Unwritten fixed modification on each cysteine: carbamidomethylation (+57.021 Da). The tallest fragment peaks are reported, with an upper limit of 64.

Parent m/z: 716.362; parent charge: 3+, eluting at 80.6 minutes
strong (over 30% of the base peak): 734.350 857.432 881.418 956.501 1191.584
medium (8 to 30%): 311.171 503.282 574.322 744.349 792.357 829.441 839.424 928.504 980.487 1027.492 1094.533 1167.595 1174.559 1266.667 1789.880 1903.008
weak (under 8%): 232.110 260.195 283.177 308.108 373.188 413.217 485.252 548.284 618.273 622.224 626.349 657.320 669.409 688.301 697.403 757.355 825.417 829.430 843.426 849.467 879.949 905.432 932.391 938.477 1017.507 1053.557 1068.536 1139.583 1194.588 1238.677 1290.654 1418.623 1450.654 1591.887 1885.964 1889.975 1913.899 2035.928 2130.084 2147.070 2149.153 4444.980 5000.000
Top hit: CVLFHSLVPNVFCAGADLK
Posterior probability: 99%
Mods: only the fixed ones
Explained intensity: 76%
Cleavages seen: 12 of 18
What each peak is: a(2) 232.110 | y(2) 260.195 | int. FC 308.108 | int. VPN 311.171 | b(3) 373.188 | int. LFHS 485.252 | y(5) 503.282 | y(6) 574.322 | int. PNVFC 618.273 | b(5) 657.320 | y(7) 734.350 | b(6) 744.349 | a(7) 829.441 | b(7)-H2O 839.424 | b(7) 857.432 | y(8) 881.418 | a(8) 928.504 | b(8) 956.501 | y(9) 980.487 | b(9) 1053.557 | y(10) 1094.533 | b(10) 1167.595 | y(11)-NH3 1174.559 | y(11) 1191.584 | a(11) 1238.677 | b(11) 1266.667 | y(12) 1290.654 | p 2147.070

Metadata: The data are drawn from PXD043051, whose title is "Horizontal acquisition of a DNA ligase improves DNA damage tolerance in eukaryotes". In terms of species, the sample is from Adineta vaga. Conditions of this sample: material: whole animal soluble protein extract. Proteins were proteolysed with trypsin. The mass spectrometer was timsTOF Pro.